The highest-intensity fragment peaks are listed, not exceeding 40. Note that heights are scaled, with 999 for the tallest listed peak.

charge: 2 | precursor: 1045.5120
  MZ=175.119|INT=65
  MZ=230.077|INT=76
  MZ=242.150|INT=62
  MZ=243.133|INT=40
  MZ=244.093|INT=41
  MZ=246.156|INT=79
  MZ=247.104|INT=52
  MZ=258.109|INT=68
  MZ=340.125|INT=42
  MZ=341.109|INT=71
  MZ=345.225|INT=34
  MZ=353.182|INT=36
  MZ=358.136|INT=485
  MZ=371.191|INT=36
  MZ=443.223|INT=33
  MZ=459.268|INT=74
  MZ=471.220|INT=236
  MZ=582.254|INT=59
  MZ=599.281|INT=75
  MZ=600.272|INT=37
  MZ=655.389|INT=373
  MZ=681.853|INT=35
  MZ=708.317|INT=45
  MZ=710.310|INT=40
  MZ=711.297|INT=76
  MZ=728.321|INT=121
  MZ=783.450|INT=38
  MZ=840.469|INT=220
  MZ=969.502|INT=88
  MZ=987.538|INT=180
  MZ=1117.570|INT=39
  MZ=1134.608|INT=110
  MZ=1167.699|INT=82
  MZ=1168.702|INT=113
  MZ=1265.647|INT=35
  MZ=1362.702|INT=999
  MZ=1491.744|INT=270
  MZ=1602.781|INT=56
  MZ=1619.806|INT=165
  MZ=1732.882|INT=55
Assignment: NDQLQEPMFFGQPVNVAR (0.99)
Mods: none | Formula: C92H140N26O28S | Calculated monoisotopic mass: 2089.0051 Da | Explained intensity: 91% | Bonds covered: 15 of 17 | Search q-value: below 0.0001 | From protein: ribonucleoside-diphosphate reductase (nrdB, A0A6L9JP65) | Residues: 11-28 | Taxon: Photorhabdus laumondii | Neutral mass: 2089.009 Da | Residues whose order the peaks leave open: N1-D2, P13-V14
Peaks accounted for:
1362.702	y12
358.136	b3
655.389	y6
1491.744	y13
471.220	b4
840.469	y8
987.538	y9
1619.806	y14
728.321	b6
1134.608	y10
246.156	y2
711.297	b6-NH3
230.077	b2
599.281	b5
459.268	y4
341.109	b3-NH3
258.109	internal QE
175.119	y1
242.150	internal QL
582.254	b5-NH3
1602.781	y14-NH3
1732.882	y15
708.317	internal PMFFGQ
340.125	b3-H2O
244.093	internal DQ
710.310	b6-H2O
1117.570	y10-NH3
783.450	y7
371.191	internal LQE
353.182	internal LQE-H2O
681.853	y12++
1265.647	y11
345.225	y3
443.223	a4

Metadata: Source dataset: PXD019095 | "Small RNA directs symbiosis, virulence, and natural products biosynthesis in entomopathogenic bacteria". Sample: Photorhabdus laumondii. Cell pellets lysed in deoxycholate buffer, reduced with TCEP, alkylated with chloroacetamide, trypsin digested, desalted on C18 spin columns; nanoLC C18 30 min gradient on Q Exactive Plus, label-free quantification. Proteolytic enzyme: trypsin.